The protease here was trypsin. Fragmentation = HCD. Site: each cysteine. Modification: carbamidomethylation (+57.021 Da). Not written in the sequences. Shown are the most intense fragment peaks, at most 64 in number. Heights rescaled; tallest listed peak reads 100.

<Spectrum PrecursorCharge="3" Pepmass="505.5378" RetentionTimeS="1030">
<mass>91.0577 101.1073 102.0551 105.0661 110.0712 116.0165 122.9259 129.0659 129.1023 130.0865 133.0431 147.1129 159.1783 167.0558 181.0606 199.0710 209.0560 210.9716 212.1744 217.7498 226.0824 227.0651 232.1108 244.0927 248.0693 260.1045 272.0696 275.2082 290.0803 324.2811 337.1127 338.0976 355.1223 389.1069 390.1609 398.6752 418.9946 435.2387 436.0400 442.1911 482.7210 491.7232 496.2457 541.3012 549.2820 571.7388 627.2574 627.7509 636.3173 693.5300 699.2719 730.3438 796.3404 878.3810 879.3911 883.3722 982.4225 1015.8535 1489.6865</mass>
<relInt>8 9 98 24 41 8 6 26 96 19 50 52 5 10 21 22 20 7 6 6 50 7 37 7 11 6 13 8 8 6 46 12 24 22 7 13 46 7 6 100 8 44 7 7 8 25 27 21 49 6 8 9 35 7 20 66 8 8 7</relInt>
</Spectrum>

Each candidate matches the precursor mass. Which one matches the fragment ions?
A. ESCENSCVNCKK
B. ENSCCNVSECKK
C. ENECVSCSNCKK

C, ENECVSCSNCKK.

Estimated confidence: 99%
Fragment annotation:
147.11	y1
275.21	y2
435.24	y3
549.28	y4
636.32	y5
796.34	y6
398.68	y6 2+
883.37	y7
442.19	y7 2+
491.72	y8 2+
571.74	y9 2+
244.09	b2
129.10	y1-H2O
130.09	y1-NH3
390.16	y6-NH3 2+
482.72	y8-H2O 2+
627.26	y10-H2O 2+
627.75	y10-NH3 2+
226.08	b2-H2O
227.07	b2-NH3
355.12	b3-H2O
102.06	a1
232.11	int. CV-CO
248.07	int. SC
260.10	int. CV
272.07	int. EC-H2O
290.08	int. EC
101.11	Imm-K
133.04	Imm-C(cam)